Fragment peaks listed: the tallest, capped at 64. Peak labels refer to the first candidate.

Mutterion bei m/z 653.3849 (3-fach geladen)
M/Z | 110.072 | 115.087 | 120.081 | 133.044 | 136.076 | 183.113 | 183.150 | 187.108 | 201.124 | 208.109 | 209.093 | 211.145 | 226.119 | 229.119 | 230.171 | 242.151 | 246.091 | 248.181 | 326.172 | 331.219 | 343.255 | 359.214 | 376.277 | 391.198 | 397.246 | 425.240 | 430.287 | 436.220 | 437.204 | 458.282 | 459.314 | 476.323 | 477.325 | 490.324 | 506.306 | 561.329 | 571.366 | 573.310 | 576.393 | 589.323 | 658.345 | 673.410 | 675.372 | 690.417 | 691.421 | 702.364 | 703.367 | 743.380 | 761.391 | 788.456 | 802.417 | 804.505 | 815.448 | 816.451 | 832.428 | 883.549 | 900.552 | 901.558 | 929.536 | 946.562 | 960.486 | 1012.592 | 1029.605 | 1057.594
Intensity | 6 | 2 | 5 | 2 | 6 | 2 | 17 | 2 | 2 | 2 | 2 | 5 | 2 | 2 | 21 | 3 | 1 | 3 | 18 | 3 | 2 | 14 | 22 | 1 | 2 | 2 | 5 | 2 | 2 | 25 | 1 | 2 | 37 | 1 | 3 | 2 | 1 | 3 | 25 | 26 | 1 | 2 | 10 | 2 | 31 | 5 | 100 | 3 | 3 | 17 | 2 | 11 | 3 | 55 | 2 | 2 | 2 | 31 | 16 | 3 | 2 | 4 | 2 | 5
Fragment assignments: b4 at 703.367 | b5 at 816.451 | y2 at 477.325 | y6 at 901.558 | y4 at 691.421 | b3 at 589.323 | y3 at 576.393 | b2 at 458.282 | y1 at 376.277 | whole tag at 230.171 | internal-PLN[+0.9840] at 326.172 | a5 at 788.456 | internal-PL-CO at 183.150 | b6 at 929.536 | b1 at 359.214 | y5 at 804.505 | a4 at 675.372 | b7 at 1057.594 | internal-PL at 211.145 | a2 at 430.287 | y7-NH3 at 1012.592 | a1 at 331.219 | y7-H2O^2 at 506.306 | internal-LQ at 242.151 | internal-LN[+0.9840] at 229.119 | a3 at 561.329 | internal-VT-H2O at 183.113 | a7 at 1029.605 | internal-QP at 226.119 | internal-VT at 201.124 | y4-H2O at 673.410 | y6-H2O at 883.549 | internal-PLN[+0.9840]V at 425.240 | y2-H2O at 459.314 | internal-MN at 246.091
Leading candidate: [+229.1629]-EVMNLLQPLN[+0.9840]VTK[+229.1629] 99%
Mods: a TMT 6/10/11-plex tag on the N-terminus, deamidation on N10 and a TMT 6/10/11-plex tag on K13
Error: +0.3 ppm
Share of listed intensity explained: 88%
Protein's organism: Mus musculus
Neutral mass: 1957.133 Da
Order not fixed by the main ion series: none

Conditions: Organism of origin: Mus musculus. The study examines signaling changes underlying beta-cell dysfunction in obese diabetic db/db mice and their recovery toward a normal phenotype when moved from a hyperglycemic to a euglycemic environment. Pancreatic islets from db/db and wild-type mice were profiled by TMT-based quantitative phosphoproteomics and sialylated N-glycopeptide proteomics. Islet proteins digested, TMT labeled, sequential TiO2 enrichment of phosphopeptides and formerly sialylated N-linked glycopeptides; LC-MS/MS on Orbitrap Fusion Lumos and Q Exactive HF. Recorded for this sample: strain: C57BL/6J; material: pancreatic islets.